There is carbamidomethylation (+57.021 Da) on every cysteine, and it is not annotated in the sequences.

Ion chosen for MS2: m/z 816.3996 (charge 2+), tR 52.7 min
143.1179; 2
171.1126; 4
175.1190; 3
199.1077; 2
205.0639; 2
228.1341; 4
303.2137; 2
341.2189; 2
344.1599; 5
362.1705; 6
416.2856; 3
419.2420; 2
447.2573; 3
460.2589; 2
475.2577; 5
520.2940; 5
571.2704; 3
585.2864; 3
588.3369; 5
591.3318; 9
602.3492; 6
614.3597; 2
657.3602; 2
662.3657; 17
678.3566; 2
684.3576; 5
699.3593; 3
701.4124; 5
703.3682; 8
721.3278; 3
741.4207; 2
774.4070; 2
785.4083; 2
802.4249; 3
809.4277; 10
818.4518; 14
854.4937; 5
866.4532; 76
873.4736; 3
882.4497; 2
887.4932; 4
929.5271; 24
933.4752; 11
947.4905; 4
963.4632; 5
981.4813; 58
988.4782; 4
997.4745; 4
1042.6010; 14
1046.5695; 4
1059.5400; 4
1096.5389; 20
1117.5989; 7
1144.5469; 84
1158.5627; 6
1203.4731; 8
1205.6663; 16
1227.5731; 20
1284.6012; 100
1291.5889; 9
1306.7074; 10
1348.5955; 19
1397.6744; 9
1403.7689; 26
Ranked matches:
- GLLGM[Oxidation]YDGFAATLMR: 99%
Modified residues: oxidation on M5 | Elemental formula: C72H114N18O21S2 | Bonds covered: 12 of 14 | Protein match: Mitochondrial carrier protein (PPAR00522_LOCUS22736, A0A7S0VRJ7) | Observed mass: 1630.785 Da
Matched peaks: 1284.6012 (y12-CH4SO), 1144.5469 (y10), 866.4532 (y8), 981.4813 (y9), 1348.5955 (y12), 662.3657 (y6), 809.4277 (y7), 1291.5889 (y11), 591.3318 (y5), 520.2940 (y4), 963.4632 (y9-H2O), 171.1126 (b2), 175.1190 (y1), 143.1179 (a2), 419.2420 (y3), 341.2189 (b4), 205.0639 (internal GM[Oxidation])

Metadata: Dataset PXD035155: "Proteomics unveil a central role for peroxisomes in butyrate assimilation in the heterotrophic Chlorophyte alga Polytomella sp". The sample analysed here came from Polytomella sp. SAG 198.80. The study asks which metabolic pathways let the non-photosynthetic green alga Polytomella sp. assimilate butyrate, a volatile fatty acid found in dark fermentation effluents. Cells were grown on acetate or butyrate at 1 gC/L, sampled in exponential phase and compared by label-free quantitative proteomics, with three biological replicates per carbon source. Experimental condition: strain: SAG 198.80; material: cells; medium: HBP medium with butyrate (1 gC/L); time: exponential growth phase. The digestion used trypsin. MS used: Q Exactive HF.